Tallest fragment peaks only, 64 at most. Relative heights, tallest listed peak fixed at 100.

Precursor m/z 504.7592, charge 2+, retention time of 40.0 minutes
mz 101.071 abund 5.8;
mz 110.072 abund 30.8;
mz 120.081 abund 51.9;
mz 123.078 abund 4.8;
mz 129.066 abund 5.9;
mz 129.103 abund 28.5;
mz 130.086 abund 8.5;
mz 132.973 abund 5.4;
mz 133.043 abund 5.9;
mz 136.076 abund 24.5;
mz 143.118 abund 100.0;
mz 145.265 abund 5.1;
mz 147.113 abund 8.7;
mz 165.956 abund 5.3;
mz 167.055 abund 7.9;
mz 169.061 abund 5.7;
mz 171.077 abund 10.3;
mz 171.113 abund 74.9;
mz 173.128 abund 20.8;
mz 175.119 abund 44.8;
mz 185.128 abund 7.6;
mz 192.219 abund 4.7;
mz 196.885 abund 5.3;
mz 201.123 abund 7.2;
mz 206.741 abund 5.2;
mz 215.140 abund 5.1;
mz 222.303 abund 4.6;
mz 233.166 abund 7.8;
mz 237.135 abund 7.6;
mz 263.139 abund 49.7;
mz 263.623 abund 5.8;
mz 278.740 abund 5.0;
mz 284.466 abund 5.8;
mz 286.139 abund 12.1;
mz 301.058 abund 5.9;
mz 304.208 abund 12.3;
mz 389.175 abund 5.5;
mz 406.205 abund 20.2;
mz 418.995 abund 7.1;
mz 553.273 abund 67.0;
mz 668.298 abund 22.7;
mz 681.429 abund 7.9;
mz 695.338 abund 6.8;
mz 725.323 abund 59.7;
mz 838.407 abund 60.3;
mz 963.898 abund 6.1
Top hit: AVLGDFGSSR
Conf.: 0.99
PTMs: none | Formula: C43H69N13O15 | Calculated monoisotopic mass: 1007.5036 Da | Explained intensity: 60% | Bonds covered: 6 of 9 | Protein match: SURP and G-patch domain-containing protein 2 (SUGP2, Q8IX01) | Location: 168-177 | Specificity: one end was not made by the enzyme
Fragment ions: 175.119 = y1 +R; 406.205 = y4 +GSS; 553.273 = y5 +F; 668.298 = y6 +D; 725.323 = y7 +G; 838.407 = y8 +L; 171.113 = b2 +AV; 389.175 = y4-NH3; 143.118 = a2; 286.139 = LGD internal; 120.081 = immonium F

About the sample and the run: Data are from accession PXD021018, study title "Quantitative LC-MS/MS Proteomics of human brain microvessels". Sample source (organism): Homo sapiens. The digesting enzyme was trypsin. MS2 spectra: HCD, acquired on Q Exactive HF.